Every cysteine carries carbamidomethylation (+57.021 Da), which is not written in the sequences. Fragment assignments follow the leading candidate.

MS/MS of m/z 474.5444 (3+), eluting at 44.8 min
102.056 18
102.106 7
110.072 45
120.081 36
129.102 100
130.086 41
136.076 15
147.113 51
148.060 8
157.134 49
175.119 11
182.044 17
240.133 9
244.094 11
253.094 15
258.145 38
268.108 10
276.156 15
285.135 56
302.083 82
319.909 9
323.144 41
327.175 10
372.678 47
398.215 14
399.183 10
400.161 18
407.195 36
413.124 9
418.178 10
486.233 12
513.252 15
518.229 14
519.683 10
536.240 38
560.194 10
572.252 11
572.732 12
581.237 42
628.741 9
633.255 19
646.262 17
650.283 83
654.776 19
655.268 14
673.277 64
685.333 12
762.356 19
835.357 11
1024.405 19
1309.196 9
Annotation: Imm-E (102.056), Imm-H (110.072), Imm-F (120.081), y1-H2O (129.102), y1-NH3 (130.086), y1 (147.113), NE internal (244.094), HD internal (253.094), y2-H2O (258.145), y2 (276.156), FH internal (285.135), b3 (398.215), FHD internal (400.161), y3 (407.195), HDC internal (413.124), b4 (513.252), y4-H2O (518.229), y4 (536.240), FHDC internal (560.194), y9-NH3^2 (572.732), y9^2 (581.237), y5-NH3 (633.255), y10-NH3^2 (646.262), y5 (650.283), y10^2 (654.776), b5-H2O (655.268), b5 (673.277), y8 (1024.405)
Putative peptide: IFHDCVNEMEK (prob. 99%)
Modified residues: only the fixed ones
Formula: C60H92N16O20S2
Theoretical neutral mass: 1420.6115 Da
Precursor mass error: -0.1 ppm
Backbone bonds with an ion: 10 of 10
Measured neutral mass: 1420.611 Da
Order taken from the database: none

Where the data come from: The material is from Arabidopsis thaliana. Conditions of this sample: strain: Columbia-0; genotype: wild type. enzyme=trypsin. Instrument: Q Exactive HF (fragmentation by HCD).